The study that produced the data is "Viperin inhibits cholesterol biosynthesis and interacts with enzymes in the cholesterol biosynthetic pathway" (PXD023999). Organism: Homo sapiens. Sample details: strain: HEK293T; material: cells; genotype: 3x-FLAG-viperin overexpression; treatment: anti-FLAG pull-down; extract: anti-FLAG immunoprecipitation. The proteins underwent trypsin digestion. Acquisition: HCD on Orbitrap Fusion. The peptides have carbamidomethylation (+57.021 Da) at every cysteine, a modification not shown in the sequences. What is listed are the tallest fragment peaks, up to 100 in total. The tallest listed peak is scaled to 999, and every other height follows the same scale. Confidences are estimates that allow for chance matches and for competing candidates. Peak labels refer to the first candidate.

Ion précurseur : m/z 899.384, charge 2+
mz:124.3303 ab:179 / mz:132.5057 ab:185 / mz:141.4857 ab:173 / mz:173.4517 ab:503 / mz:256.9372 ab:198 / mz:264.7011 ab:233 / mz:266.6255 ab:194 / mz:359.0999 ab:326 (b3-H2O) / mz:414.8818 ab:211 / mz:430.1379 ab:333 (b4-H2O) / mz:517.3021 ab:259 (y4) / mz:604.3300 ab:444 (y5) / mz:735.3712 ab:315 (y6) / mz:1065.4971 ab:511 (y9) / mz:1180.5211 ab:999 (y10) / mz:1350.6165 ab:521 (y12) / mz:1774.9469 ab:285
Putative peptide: ECSAGLDSNEMSLQEK - probable, 90%
Modifications: only the fixed ones; Calculated mass: 1796.7557 Da; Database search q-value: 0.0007; Source protein: HEAT repeat-containing protein 3 (HEATR3, Q7Z4Q2); Taxon: Homo sapiens; Order not fixed by the main ion series: E1-A4, G5-L6, S8-E10, L13-K16